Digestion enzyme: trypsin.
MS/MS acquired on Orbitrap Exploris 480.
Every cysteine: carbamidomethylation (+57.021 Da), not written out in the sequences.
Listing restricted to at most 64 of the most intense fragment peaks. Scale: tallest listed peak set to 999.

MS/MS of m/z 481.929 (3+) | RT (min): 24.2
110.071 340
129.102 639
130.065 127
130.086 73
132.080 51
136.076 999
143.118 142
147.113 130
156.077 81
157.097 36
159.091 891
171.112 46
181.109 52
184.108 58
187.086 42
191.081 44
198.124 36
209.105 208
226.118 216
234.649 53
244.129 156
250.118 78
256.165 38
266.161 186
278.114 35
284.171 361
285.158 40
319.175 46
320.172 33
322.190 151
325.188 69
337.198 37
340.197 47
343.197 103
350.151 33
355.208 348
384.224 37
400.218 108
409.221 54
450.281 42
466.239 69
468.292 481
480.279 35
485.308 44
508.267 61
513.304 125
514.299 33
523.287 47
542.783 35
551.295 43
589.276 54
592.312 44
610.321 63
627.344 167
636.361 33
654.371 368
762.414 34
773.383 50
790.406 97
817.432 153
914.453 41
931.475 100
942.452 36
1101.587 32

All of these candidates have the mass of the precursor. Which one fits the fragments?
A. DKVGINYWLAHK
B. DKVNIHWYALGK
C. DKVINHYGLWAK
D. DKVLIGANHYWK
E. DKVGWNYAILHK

A
A count of matched b and y ions gives 18 for A, 5 for B, 5 for C, 5 for D and 7 for E.

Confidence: confident, 99%
Peak assignments:
| m/z | ion |
|---|---|
| 110.07 | immonium H |
| 129.10 | y1-H2O |
| 130.09 | y1-NH3 |
| 136.08 | immonium Y |
| 143.12 | GI-CO internal |
| 147.11 | y1 |
| 157.10 | VG internal |
| 159.09 | immonium W |
| 171.11 | GI internal |
| 226.12 | b2-H2O |
| 234.65 | y4++ |
| 244.13 | b2 |
| 250.12 | NY-CO internal |
| 266.16 | y2-H2O |
| 278.11 | NY internal |
| 284.17 | y2 |
| 319.18 | y5-NH3++ |
| 322.19 | LAH internal |
| 325.19 | b3-H2O |
| 337.20 | y3-H2O |
| 343.20 | b3 |
| 350.15 | YW internal |
| 355.21 | y3 |
| 384.22 | VGIN internal |
| 400.22 | b4 |
| 409.22 | y6++ |
| 450.28 | y4-H2O |
| 466.24 | y7++ |
| 468.29 | y4 |
| 485.31 | a5 |
| 508.27 | WLAH internal |
| 513.30 | b5 |
| 542.78 | y9-NH3++ |
| 551.30 | y9++ |
| 592.31 | y10-NH3++ |
| 610.32 | b6-NH3 |
| 627.34 | b6 |
| 654.37 | y5 |
| 762.41 | a7 |
| 773.38 | b7-NH3 |
| 790.41 | b7 |
| 817.43 | y6 |
| 914.45 | y7-NH3 |
| 931.48 | y7 |
| 1101.59 | y9 |